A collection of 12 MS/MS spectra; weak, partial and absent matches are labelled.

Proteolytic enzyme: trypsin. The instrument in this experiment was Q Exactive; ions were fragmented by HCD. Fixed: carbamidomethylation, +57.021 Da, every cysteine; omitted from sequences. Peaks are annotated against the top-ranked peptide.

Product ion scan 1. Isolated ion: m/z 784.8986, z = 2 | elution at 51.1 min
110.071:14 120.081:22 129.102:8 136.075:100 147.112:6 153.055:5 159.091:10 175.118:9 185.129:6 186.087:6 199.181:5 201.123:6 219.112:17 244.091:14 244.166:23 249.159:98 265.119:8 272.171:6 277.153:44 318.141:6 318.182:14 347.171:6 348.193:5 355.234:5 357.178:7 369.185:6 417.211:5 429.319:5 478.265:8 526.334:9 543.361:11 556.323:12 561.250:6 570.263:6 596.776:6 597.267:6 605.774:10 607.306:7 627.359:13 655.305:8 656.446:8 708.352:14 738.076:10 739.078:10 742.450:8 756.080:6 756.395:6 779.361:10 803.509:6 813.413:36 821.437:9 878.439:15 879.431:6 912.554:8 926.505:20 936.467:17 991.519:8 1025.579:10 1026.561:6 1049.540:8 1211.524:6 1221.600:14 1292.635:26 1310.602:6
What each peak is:
147.112 → y1 +K
244.166 → y2 +P
478.265 → y4 +SF
607.306 → y5 +E
708.352 → y6 +T
821.437 → y7 +I
936.467 → y8 +D
1049.540 → y9 +I
1221.600 → y11 +GD
1292.635 → y12 +A
277.153 → b2 +YL
348.193 → b3 +A
129.102 → y1-H2O
249.159 → a2
185.129 → internal LA
244.091 → internal AGD
357.178 → internal LAGD
120.081 → imm(F)
136.075 → imm(Y)
Match: YLAGDIDITESFPK
ID confidence: firm, 99%
Intensity explained: 52%; Measured neutral mass: 1567.783 Da; Stretches of unproven order: Y1-L2, G4-D5, S11-F12

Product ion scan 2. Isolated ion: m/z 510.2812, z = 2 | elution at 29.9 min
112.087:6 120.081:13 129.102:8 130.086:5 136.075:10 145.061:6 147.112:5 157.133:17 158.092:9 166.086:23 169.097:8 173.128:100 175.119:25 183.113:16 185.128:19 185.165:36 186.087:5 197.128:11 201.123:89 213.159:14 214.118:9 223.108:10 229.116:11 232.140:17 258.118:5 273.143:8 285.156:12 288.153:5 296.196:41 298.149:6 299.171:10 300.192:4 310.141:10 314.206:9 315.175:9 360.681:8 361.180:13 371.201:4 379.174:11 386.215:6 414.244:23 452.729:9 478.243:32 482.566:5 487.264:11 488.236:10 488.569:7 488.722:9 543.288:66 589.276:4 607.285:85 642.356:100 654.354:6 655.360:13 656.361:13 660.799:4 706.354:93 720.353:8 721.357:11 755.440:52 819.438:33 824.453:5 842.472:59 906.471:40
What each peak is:
175.119 → y1 +R
232.140 → y2 +G
379.174 → y3 +M(ox)
478.243 → y4 +V
607.285 → y5 +E
706.354 → y6 +V
819.438 → y7 +I
906.471 → y8 +S
201.123 → b2 +IS
314.206 → b3 +I
158.092 → y1-NH3
315.175 → y3-CH4SO
414.244 → y4-CH4SO
543.288 → y5-CH4SO
589.276 → y5-H2O
642.356 → y6-CH4SO
755.440 → y7-CH4SO
842.472 → y8-CH4SO
183.113 → b2-H2O
296.196 → b3-H2O
173.128 → a2
185.165 → internal IV-CO
213.159 → internal IV
229.116 → internal VE
300.192 → internal SIV
112.087 → imm(R-NH3)
Match: ISIVEVM(ox)GR
ID confidence: firm, 99%
Intensity explained: 74%; Measured neutral mass: 1018.548 Da; Stretches of unproven order: none

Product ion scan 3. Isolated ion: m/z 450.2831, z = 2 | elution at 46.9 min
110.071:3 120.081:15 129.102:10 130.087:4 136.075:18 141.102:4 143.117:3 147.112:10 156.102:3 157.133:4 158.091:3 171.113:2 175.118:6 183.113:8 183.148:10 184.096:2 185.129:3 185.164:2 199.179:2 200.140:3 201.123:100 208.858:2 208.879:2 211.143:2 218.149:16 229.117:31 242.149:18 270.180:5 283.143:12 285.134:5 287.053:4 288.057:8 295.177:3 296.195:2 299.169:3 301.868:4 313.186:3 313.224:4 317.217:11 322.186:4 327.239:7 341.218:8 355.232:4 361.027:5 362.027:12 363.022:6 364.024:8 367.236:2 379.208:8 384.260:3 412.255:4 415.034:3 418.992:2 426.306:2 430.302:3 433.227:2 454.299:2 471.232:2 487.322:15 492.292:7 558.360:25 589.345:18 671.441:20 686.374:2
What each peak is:
147.112 → y1 +K
218.149 → y2 +A
317.217 → y3 +V
430.302 → y4 +I
487.322 → y5 +G
558.360 → y6 +A
671.441 → y7 +L
229.117 → b2 +DL
129.102 → y1-H2O
130.087 → y1-NH3
200.140 → y2-H2O
201.123 → a2
143.117 → internal GI-CO
157.133 → internal LA-CO
171.113 → internal GI
185.129 → internal LA
242.149 → internal LAG
270.180 → internal GIV
341.218 → internal AGIV
355.232 → internal LLAG
Match: DLLAGIVAK
ID confidence: firm, 99%
Intensity explained: 56%; Measured neutral mass: 898.552 Da; Stretches of unproven order: D1-L2

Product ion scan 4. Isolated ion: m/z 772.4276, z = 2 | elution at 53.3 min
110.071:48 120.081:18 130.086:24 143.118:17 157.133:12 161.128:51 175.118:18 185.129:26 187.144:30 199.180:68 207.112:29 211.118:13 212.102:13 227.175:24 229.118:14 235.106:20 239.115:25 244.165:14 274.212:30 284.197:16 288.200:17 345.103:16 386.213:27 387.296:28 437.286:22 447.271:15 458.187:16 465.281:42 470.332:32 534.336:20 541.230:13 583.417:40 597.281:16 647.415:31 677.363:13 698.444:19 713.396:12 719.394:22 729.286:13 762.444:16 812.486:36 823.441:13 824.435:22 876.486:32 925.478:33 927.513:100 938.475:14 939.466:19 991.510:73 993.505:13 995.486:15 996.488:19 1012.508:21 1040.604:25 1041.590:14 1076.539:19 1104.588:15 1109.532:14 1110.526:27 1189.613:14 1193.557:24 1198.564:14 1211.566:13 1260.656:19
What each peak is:
175.118 → y1 +R
386.213 → y3 +PN
719.394 → y6 +GYI
1076.539 → y9 +DEL
1189.613 → y10 +L
1260.656 → y11 +A
185.129 → b2 +IA
284.197 → b3 +V
157.133 → a2
Match: IAVALDELGYIPNR
ID confidence: good, 90%
Intensity explained: 11%; Measured neutral mass: 1542.841 Da; Stretches of unproven order: I1-A2, D6-L8, G9-I11, P12-N13

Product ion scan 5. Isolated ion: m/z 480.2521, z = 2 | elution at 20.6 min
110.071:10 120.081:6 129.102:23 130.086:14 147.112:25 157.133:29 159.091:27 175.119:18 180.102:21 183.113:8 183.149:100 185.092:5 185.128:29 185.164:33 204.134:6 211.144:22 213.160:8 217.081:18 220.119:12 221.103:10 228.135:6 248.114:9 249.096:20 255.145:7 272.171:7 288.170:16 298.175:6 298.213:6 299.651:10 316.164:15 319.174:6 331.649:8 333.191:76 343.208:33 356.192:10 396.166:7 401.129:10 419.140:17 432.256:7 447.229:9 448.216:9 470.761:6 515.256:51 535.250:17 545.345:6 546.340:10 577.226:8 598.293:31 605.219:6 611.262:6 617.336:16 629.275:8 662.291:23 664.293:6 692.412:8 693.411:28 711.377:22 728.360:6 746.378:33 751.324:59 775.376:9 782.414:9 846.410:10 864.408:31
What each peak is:
175.119 → y1 +R
272.171 → y2 +P
343.208 → y3 +A
515.256 → y5 +GD
662.291 → y6 +M(ox)
331.649 → y6++
775.376 → y7 +L
846.410 → y8 +A
185.128 → b2 +LA
298.213 → b3 +L
255.145 → y2-NH3
598.293 → y6-CH4SO
299.651 → y6-CH4SO++
711.377 → y7-CH4SO
782.414 → y8-CH4SO
157.133 → a2
Match: LALM(ox)GDAPR
ID confidence: firm, 99%
Intensity explained: 27%; Measured neutral mass: 958.490 Da; Stretches of unproven order: G5-D6

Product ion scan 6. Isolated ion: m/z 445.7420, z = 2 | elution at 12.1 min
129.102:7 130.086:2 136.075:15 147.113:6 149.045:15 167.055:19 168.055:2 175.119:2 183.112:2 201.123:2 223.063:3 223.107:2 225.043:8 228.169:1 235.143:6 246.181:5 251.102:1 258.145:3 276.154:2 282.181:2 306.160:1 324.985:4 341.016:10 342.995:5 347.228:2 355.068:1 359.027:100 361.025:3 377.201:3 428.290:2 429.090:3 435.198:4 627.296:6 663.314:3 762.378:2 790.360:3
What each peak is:
175.119 → y1 +R
306.160 → y2 +M
435.198 → y3 +E
663.314 → y5 +ID
762.378 → y6 +V
228.169 → b2 +KV
Match: KVIDEMR
ID confidence: good, 90%
Intensity explained: 5%; Measured neutral mass: 889.469 Da; Stretches of unproven order: I3-D4

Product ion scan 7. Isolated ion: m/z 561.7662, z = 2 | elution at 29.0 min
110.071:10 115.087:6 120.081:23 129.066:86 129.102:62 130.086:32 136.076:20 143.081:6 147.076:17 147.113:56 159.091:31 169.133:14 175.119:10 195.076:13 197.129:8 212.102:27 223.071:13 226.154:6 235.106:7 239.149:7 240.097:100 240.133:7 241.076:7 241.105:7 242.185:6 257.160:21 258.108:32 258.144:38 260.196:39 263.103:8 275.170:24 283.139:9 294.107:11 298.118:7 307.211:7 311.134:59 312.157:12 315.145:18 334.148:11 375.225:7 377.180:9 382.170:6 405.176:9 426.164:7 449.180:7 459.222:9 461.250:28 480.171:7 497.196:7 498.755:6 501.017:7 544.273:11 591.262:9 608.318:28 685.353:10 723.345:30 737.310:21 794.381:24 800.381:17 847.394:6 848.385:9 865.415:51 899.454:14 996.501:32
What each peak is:
147.113 → y1 +K
275.170 → y2 +Q
461.250 → y3 +W
608.318 → y4 +F
723.345 → y5 +D
794.381 → y6 +A
865.415 → y7 +A
258.108 → b2 +EQ
129.102 → y1-H2O
130.086 → y1-NH3
257.160 → y2-H2O
258.144 → y2-NH3
848.385 → y7-NH3
240.097 → b2-H2O
311.134 → b3-H2O
382.170 → b4-H2O
497.196 → b5-H2O
115.087 → internal AA-CO
143.081 → internal AA
235.106 → internal DF-CO
263.103 → internal DF
315.145 → internal WQ
405.176 → internal AADF
449.180 → internal DFW
120.081 → imm(F)
159.091 → imm(W)
Match: EQAADFWQK
ID confidence: firm, 99%
Intensity explained: 58%; Measured neutral mass: 1121.518 Da; Stretches of unproven order: E1-Q2

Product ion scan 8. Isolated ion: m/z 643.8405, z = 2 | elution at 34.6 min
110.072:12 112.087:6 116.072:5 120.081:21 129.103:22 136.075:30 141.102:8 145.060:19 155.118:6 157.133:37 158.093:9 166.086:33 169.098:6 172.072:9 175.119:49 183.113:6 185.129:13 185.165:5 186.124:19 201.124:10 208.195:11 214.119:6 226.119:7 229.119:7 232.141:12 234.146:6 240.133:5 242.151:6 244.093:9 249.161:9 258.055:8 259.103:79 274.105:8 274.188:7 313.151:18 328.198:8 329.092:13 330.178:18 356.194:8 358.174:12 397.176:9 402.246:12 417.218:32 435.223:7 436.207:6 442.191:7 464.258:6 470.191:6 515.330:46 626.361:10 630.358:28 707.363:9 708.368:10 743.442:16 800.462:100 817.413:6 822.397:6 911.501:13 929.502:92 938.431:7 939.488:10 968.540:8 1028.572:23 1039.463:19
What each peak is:
175.119 → y1 +R
274.188 → y2 +V
402.246 → y3 +Q
515.330 → y4 +I
630.358 → y5 +D
743.442 → y6 +L
800.462 → y7 +G
929.502 → y8 +E
1028.572 → y9 +V
145.060 → b2 +SG
259.103 → b3 +N
358.174 → b4 +V
158.093 → y1-NH3
911.501 → y8-H2O
470.191 → b5-NH3
330.178 → a4
172.072 → internal GN
186.124 → internal NV-CO
201.124 → internal VE-CO
214.119 → internal NV
229.119 → internal VE
242.151 → internal IQ
112.087 → imm(R-NH3)
Match: SGNVEGLDIQVR
ID confidence: firm, 99%
Intensity explained: 55%; Measured neutral mass: 1285.666 Da; Stretches of unproven order: S1-G2

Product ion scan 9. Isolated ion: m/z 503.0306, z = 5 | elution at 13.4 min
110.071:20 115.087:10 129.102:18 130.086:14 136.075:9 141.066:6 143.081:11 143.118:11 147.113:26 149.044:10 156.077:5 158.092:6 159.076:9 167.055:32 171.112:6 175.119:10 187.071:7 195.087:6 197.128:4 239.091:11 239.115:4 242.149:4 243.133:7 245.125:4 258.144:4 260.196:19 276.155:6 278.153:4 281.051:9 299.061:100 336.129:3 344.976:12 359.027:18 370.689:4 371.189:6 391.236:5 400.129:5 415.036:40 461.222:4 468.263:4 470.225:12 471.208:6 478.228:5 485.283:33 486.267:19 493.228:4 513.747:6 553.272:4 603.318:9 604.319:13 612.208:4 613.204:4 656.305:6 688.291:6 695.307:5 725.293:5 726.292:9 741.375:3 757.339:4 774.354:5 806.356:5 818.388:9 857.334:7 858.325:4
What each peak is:
175.119 → y1 +R
553.272 → y4 +QSY
818.388 → y7 +GAH
478.228 → y8++ +H
513.747 → y9++ +A
688.291 → y12++ +SM(ox)D
806.356 → y14++ +HV
695.307 → y18+++
143.081 → b2 +AA
242.149 → b3 +V
158.092 → y1-NH3
774.354 → y14-CH4SO++
115.087 → a2
110.071 → imm(H)
136.075 → imm(Y)
Match: AAVADAYTHHVSM(ox)DAHGAHQSYR
ID confidence: good, 90%
Intensity explained: 17%; Measured neutral mass: 2510.117 Da; Stretches of unproven order: A4-D5, A6-H9, H10-V11, S12-D14, G17-H19, Q20-Y22

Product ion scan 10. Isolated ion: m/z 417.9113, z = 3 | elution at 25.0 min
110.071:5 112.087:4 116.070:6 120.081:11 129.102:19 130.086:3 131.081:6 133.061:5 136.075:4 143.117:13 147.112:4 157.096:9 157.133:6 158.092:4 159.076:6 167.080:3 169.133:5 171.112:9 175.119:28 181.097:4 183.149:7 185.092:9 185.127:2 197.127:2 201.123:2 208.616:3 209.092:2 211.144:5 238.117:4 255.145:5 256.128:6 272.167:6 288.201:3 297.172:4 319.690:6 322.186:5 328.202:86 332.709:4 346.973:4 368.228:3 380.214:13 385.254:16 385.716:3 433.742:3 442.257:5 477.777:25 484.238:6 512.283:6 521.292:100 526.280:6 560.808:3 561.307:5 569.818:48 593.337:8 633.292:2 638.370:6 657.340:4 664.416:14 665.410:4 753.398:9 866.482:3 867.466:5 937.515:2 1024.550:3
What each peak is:
175.119 → y1 +R
288.201 → y2 +L
385.254 → y3 +P
328.202 → y5++ +NR
385.716 → y6++ +D
442.257 → y7++ +L
477.777 → y8++ +A
521.292 → y9++ +S
569.818 → y10++ +P
380.214 → y10+++
211.144 → b2 +LP
867.466 → b8
158.092 → y1-NH3
368.228 → y3-NH3
638.370 → y5-NH3
319.690 → y5-NH3++
753.398 → y6-NH3
866.482 → y7-NH3
433.742 → y7-NH3++
937.515 → y8-NH3
1024.550 → y9-NH3
512.283 → y9-H2O++
560.808 → y10-H2O++
561.307 → y10-NH3++
183.149 → a2
131.081 → internal SA-CO
157.096 → internal PS-CO
157.133 → internal AL-CO
159.076 → internal SA
167.080 → internal PS-H2O
185.092 → internal PS
185.127 → internal AL
238.117 → internal PSA-H2O
256.128 → internal PSA
484.238 → internal PSALD
112.087 → imm(R-NH3)
Match: LPSALDNRPLR
ID confidence: firm, 99%
Intensity explained: 74%; Measured neutral mass: 1250.712 Da; Stretches of unproven order: N7-R8

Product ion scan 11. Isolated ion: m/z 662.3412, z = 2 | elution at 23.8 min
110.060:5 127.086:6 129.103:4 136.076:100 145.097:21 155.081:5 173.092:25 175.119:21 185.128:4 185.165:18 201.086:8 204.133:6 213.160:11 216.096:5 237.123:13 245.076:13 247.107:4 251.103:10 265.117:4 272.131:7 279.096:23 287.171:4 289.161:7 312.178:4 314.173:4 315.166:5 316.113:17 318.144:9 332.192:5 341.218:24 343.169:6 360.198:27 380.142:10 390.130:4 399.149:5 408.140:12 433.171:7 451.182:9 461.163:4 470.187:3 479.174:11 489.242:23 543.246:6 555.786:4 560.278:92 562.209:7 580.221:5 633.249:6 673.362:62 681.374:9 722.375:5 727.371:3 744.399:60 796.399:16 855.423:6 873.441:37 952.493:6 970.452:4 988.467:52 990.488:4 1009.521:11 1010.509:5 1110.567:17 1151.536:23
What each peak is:
204.133 → y2 +GK
332.192 → y3 +Q
722.375 → y6 +NYL
129.103 → y1-H2O
315.166 → y3-NH3
136.076 → imm(Y)
Match: LNQM(ox)VNYLQGK
ID confidence: tentative, 55%
Other possibilities: LSNGRQFGTTSR [speculative, 5%]; none of these [tentative, 40%]
More than one peptide fits the precursor and some of the fragments.
Measured neutral mass: 1322.668 Da

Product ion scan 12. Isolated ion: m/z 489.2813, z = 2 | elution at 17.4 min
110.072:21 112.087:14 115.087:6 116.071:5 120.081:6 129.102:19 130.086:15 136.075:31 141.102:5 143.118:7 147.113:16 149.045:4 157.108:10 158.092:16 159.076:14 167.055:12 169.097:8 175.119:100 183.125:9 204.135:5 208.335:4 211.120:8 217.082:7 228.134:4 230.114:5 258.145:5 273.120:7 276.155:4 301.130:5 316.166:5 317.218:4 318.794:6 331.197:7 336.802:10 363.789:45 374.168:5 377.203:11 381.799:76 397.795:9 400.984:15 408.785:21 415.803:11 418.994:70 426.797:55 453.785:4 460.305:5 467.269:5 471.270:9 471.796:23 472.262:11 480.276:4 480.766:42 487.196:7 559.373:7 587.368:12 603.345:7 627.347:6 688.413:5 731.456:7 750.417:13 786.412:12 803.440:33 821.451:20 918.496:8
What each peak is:
175.119 → y1 +R
603.345 → y5
750.417 → y6 +F
821.451 → y7 +A
587.368 → b5
688.413 → b6 +T
803.440 → b7 +D
157.108 → y1-H2O
158.092 → y1-NH3
273.120 → y2-NH3
374.168 → y3-NH3
211.120 → b2-NH3
471.270 → b4-NH3
786.412 → b7-NH3
559.373 → a5
480.276 → precursor-H2O++
480.766 → precursor-NH3++
112.087 → imm(R-NH3)
120.081 → imm(F)
Match: RAFIVTDR
ID confidence: firm, 99%
Intensity explained: 34%; Measured neutral mass: 976.548 Da; Stretches of unproven order: I4-V5